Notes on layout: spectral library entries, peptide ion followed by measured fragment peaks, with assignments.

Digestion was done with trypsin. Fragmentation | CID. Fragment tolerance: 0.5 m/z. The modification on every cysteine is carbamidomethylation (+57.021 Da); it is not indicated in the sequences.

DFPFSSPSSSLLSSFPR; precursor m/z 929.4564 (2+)
506.0	69	y4
507.0	48	?
531.0	52	?
590.6	46	?
593.1	112	y5
594.1	88	?
595.0	48	?
646.0	59	?
663.1	93	b6-H2O
681.1	124	b6
706.1	84	y6
744.7	45	?
746.4	52	?
759.5	43	?
768.6	40	?
777.9	48	b7
781.2	52	?
789.3	52	?
790.5	60	?
798.4	999	y15^2
799.3	690	?
803.6	43	?
808.0	54	?
808.9	44	?
816.4	84	?
821.4	54	?
842.3	46	?
855.6	46	?
857.3	48	?
861.5	41	?
865.5	51	?
872.0	67	?
873.2	45	?
876.4	55	?
882.3	66	?
889.2	42	y8-NH3
890.8	104	?
891.8	48	?
896.6	53	?
898.4	114	?
899.5	132	?
900.6	83	?
902.1	80	?
902.8	77	?
904.0	169	?
907.6	127	?
908.6	63	?
909.3	42	?
910.3	96	?
911.2	83	?
912.3	244	?
913.2	230	?
914.1	55	?
917.4	59	?
918.8	189	?
920.4	41	?
921.6	55	?
933.6	42	?
951.9	48	?
953.4	69	?
963.7	46	?
968.5	56	?
975.3	42	y9-H2O
979.1	44	?
993.2	43	?
1001.6	87	?
1014.4	41	?
1021.2	55	b10-H2O
1033.8	58	?
1035.0	77	?
1043.2	60	?
1073.1	40	?
1082.0	45	?
1083.0	43	?
1085.2	46	?
1100.9	41	?
1101.9	72	?
1102.9	62	?
1130.6	40	?
1143.8	40	?
1152.2	41	b11
1153.1	49	?
1157.2	45	?
1177.3	273	y11
1178.3	251	y11 isotope
1179.3	132	?
1180.1	60	?
1191.3	49	?
1206.0	41	?
1225.9	47	?
1264.3	94	y12
1265.2	99	b12
1266.2	95	b12 isotope
1279.8	137	?
1280.8	49	?
1294.3	55	?
1351.2	41	?
1352.2	68	?
1353.2	43	?
1493.1	41	?
Confidence in the match: very high, 99%